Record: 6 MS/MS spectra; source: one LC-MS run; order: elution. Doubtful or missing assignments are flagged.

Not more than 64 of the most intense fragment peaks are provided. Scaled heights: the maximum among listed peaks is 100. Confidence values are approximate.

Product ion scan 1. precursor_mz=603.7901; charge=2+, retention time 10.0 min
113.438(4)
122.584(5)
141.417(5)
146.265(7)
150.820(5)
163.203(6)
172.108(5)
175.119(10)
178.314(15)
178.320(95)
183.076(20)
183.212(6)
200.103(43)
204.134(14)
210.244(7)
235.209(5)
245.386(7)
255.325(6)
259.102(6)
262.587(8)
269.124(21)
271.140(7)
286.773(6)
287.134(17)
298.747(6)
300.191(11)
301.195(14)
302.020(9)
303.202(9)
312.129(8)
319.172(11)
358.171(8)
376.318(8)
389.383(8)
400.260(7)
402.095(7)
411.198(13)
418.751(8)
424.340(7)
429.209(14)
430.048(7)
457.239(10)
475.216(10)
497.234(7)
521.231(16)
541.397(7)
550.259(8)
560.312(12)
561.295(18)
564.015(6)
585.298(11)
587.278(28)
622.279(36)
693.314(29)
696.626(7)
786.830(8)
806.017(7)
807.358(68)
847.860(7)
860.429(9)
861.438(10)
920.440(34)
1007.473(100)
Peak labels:
ion	m/z
y1 +R	175.12
y3 +SG	319.17
y5 +SD	521.23
y6 +T	622.28
y7 +A	693.31
y8 +N	807.36
y9 +L	920.44
y10 +S	1007.47
b2 +AQ	200.10
b3 +S	287.13
b6 +LNA	585.30
b2-NH3	183.08
b3-H2O	269.12
b5-NH3	497.23
a2	172.11
Best match: AQSLNATSDSGR
Estimated confidence: almost certain, 99%

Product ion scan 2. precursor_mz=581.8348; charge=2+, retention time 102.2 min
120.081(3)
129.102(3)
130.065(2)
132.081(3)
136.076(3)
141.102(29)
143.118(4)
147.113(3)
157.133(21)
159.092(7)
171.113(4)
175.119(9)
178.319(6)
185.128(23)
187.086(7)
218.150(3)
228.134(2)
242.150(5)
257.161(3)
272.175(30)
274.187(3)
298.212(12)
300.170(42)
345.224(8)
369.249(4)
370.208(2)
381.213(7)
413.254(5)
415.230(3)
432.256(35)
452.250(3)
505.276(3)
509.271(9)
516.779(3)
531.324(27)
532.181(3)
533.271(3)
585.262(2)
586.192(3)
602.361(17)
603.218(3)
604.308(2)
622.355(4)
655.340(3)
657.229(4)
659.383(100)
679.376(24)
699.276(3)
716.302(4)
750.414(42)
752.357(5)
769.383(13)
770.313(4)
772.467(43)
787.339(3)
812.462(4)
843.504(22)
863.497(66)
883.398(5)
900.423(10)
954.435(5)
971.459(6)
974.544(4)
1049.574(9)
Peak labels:
ion	m/z
y1 +K	147.11
y2 +A	218.15
y3 +Y	381.21
y4 +A	452.25
y5 +G	509.27
y6 +L	622.36
y7 +G	679.38
y8 +A	750.41
y9 +L	863.50
y9^2	432.26
y10 +W	1049.57
b2 +IW	300.17
b3 +L	413.25
y1-H2O	129.10
y10-NH3^2	516.78
a2	272.18
internal GLG	228.13
internal LAG	242.15
Y immonium	136.08
W immonium	159.09
Best match: IWLAGLGAYAK
Estimated confidence: almost certain, 99%
Apparently also in the isolation window: ALLAGNDNMALGAVSAVR (3+), giving y1 175.12, b2 185.13, y2 274.19, b3 298.21, y3 345.22, b4 369.25, y5 531.32, y6 602.36, b7 655.34, y7 659.38, b8 769.38, y8 772.47, y9 843.50, b9 900.42, b10 971.46, y10 974.54

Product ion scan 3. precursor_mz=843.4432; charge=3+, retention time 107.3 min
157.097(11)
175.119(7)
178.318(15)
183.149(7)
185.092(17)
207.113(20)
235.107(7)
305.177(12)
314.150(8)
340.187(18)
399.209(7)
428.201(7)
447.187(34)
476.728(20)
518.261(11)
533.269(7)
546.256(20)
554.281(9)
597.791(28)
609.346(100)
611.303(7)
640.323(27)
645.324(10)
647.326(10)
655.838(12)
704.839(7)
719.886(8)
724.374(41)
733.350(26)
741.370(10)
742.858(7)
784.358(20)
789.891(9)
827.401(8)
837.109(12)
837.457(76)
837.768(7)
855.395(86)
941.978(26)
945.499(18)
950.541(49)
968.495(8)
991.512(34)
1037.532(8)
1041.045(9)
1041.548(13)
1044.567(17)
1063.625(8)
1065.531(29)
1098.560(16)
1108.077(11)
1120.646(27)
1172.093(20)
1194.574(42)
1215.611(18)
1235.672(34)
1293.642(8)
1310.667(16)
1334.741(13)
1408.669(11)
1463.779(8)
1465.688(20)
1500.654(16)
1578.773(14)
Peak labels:
ion	m/z
y1 +R	175.12
y3 +SH	399.21
y5 +PI	609.35
y5^2	305.18
y6 +D	724.37
y7 +L	837.46
y8 +I	950.54
y9 +L	1063.63
y10 +G	1120.65
y11 +D	1235.67
y12 +V	1334.74
y13 +E	1463.78
b8	784.36
b9 +A	855.40
b9^2	428.20
b10^2 +P	476.73
b11 +I	1065.53
b11^2	533.27
b12 +E	1194.57
b12^2	597.79
b13 +V	1293.64
b13^2	647.33
b14 +D	1408.67
b14^2	704.84
b15 +G	1465.69
b15^2	733.35
b16 +L	1578.77
b16^2	789.89
a9	827.40
a11	1037.53
precursor-NH3^3	837.77
internal PIE	340.19
internal PIEVD	554.28
internal PIEVDG	611.30
Best match: RAGPTDGEAPIEVDGLILDPISHR
Estimated confidence: almost certain, 99%
Apparently also in the isolation window: PSFDVVSELDKHEVTNAVENAVK (3+), giving b2 185.09, b4 447.19, b5 546.26, b6 645.32, y9 945.50, y10 1044.57, y12 1310.67

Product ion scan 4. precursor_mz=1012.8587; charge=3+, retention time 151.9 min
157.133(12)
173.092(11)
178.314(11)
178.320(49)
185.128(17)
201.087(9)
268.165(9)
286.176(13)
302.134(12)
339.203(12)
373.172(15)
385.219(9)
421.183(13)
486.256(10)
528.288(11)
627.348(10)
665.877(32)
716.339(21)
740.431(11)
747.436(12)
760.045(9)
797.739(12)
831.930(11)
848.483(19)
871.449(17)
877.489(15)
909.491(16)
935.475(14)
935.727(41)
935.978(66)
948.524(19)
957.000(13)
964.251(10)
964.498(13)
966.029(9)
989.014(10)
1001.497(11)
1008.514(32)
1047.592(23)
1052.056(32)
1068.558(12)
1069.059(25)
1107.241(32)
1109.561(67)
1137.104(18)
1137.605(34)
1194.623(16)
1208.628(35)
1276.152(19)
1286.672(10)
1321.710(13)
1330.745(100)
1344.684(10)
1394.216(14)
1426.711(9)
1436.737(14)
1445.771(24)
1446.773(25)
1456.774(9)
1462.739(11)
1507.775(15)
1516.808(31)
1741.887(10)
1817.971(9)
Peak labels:
ion	m/z
y3 +THK	385.22
y5 +IE	627.35
y6 +L	740.43
y7 +H	877.49
y8 +A	948.52
y9 +V	1047.59
y12 +PSV	1330.75
y12^2	665.88
y13 +D	1445.77
y14 +A	1516.81
y17 +STL	1817.97
y17^2	909.49
y18^2 +I	966.03
y20^2 +GD	1052.06
y22^2 +GL	1137.10
y23^2 +D	1194.62
y24^2 +Y	1276.15
y27^2 +TAE	1426.71
b2 +IA	185.13
b3 +T	286.18
b5 +AE	486.26
b3-H2O	268.17
b4-H2O	339.20
a2	157.13
internal TAE	302.13
internal ATAE	373.17
y22^2 M+1	1137.61
y13 M+1	1446.77
Best match: IATAEYDGLGDISTLADPSVVAHLIETHK
Estimated confidence: almost certain, 99%

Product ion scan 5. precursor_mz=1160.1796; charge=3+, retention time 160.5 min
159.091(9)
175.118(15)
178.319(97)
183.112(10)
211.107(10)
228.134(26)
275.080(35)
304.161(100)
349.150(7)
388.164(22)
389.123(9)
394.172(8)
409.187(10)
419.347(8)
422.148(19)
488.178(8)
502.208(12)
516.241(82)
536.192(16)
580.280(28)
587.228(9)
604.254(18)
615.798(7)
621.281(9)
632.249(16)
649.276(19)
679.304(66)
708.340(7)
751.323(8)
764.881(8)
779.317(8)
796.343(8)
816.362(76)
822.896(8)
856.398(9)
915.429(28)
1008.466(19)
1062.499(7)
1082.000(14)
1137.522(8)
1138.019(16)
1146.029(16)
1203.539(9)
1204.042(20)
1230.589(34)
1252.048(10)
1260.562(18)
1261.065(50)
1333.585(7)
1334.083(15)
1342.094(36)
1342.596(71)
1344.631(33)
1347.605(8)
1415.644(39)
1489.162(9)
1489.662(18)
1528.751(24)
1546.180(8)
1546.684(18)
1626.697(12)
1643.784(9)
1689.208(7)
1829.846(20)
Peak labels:
ion	m/z
y1 +R	175.12
y2 +E	304.16
y4 +PD	516.24
y5 +Y	679.30
y6 +H	816.36
y7 +V	915.43
y8 +F	1062.50
y9^2 +P	580.28
y10 +A	1230.59
y10^2	615.80
y11 +N	1344.63
y12^2 +A	708.34
y13 +I	1528.75
y13^2	764.88
y14 +D	1643.78
y16 +GE	1829.85
y17^2 +W	1008.47
y18^2 +F	1082.00
y19^2 +Q	1146.03
y20^2 +D	1203.54
y21^2 +N	1260.56
y22^2 +Y	1342.09
y24^2 +FF	1489.16
y25^2 +N	1546.18
b2 +LN	228.13
b3 +C(cam)	388.16
b4 +N	502.21
b5 +F	649.28
b6 +F	796.34
y19-NH3^2	1137.52
y21-NH3^2	1252.05
y22-NH3^2	1333.59
b2-NH3	211.11
b5-NH3	632.25
b6-NH3	779.32
a5	621.28
internal NC(cam)	275.08
internal NC(cam)N	389.12
internal NFF	409.19
internal C(cam)NF	422.15
internal WGED	488.18
internal NC(cam)NF	536.19
W immonium	159.09
y19-NH3^2 M+1	1138.02
y20^2 M+1	1204.04
y21^2 M+1	1261.07
y22-NH3^2 M+1	1334.08
y22^2 M+1	1342.60
y24^2 M+1	1489.66
y25^2 M+1	1546.68
Best match: LNC(cam)NFFYNDQFWGEDIANAPFVHYPDER
Estimated confidence: about even, 50%
Competing matches: LNC(cam)NFFYNDQFWGEDLANAPFVHYPDER [about even, 50%]
The sequence fits with Ile and with Leu.

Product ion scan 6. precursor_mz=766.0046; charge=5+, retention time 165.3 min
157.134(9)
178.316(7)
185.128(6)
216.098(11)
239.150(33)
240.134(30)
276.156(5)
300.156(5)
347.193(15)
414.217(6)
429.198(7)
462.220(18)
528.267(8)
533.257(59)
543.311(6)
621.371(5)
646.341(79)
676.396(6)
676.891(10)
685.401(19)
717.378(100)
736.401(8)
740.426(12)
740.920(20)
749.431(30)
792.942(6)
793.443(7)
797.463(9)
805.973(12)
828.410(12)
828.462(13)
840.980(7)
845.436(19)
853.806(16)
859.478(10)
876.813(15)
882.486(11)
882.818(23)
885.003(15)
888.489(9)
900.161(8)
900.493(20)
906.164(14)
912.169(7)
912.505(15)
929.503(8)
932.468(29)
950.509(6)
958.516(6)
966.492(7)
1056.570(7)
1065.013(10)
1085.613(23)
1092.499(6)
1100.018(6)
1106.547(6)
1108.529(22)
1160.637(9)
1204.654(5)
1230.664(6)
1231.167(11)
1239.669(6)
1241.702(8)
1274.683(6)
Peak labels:
ion	m/z
y2 +EK	276.16
y3 +A	347.19
y4 +D	462.22
y5 +A	533.26
y6 +L	646.34
y7 +A	717.38
y8 +Q	845.44
y9 +S	932.47
y10 +C(cam)	1092.50
y20^2	1065.01
y21^2 +S	1108.53
b11^2	621.37
b12^2 +Q	685.40
b13^2 +Q	749.43
b14^2 +L	805.97
b23^3	859.48
b24^3 +S	888.49
b25^3 +A	912.17
y8-NH3	828.41
y8-H2O^2	414.22
y21-NH3^2	1100.02
b2-H2O	239.15
b2-NH3	240.13
b12-H2O^2	676.40
b12-NH3^2	676.89
b13-H2O^2	740.43
b13-NH3^2	740.92
b14-NH3^2	797.46
b15-NH3^2	840.98
b17-H2O^2	912.51
internal AL-CO	157.13
internal AL	185.13
internal NT	216.10
internal LAD	300.16
Best match: QKPVNTPLHLLQQLSGSLLEHLESAC(cam)SQALADAEK
Estimated confidence: highly likely, 90%

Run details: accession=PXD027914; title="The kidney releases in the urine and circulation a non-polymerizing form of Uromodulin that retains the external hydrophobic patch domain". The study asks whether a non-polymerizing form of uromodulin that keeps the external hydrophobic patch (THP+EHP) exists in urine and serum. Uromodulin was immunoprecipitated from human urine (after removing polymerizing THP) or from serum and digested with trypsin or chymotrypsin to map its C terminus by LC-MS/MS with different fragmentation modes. The protease here was trypsin. Spectra were acquired by HCD fragmentation.